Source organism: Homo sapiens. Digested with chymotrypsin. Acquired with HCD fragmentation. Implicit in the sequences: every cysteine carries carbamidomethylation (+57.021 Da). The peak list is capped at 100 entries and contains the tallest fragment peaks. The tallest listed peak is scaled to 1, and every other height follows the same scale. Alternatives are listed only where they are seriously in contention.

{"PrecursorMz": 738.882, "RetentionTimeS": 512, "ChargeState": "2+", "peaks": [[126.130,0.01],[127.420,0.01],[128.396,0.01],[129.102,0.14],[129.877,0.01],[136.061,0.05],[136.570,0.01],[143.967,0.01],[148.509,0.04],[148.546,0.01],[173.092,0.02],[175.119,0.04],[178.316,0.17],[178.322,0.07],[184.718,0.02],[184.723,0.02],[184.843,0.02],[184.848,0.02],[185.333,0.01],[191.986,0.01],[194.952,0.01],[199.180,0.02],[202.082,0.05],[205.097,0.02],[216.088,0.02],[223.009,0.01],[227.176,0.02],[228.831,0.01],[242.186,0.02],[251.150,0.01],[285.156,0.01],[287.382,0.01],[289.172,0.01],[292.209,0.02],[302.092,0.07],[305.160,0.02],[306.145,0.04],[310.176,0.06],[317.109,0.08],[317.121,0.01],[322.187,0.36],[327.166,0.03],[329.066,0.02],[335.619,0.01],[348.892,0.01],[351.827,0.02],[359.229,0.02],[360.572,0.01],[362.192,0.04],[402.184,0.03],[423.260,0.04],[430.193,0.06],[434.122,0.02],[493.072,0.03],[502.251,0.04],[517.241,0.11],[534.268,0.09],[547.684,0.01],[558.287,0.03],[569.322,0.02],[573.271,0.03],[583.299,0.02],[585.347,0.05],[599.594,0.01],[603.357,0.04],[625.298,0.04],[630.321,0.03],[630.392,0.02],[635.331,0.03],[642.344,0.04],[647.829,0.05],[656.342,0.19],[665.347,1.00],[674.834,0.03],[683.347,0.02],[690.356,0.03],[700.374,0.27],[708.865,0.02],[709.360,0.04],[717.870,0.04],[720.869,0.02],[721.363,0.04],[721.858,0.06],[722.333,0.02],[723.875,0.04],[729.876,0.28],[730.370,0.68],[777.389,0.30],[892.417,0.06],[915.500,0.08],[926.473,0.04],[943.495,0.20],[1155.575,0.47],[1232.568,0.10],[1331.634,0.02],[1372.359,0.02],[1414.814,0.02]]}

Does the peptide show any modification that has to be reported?
No.

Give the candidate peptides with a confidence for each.
KVSNRDSGVPDRF 99%

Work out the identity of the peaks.
730.370 is prec-NH3++, 1155.575 is b11, 322.187 is y2, 777.389 is y7, 729.876 is prec-H2O++, 700.374 is b6, 943.495 is b9, 656.342 is b12++, 517.241 is y4-NH3, 1232.568 is y11-NH3, 534.268 is y4, 915.500 is a9, 892.417 is y8, 647.829 is b12-NH3++, 585.347 is b5, 202.082 is SN internal, 625.298 is y11++, 926.473 is b9-NH3, 690.356 is y6, 674.834 is y12++, 573.271 is y10-NH3++, 1331.634 is y12-NH3, 683.347 is b6-NH3, 305.160 is y2-NH3

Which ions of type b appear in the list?
b5, b6, b9, b11 and b12.

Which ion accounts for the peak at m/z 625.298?
It is y11++ at m/z 625.298: the last 11 residues (SNRDSGVPDRF), charge 2+.

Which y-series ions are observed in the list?
y2, y4, y6, y7, y8, y11 and y12.

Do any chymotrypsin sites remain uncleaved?
No missed cleavages.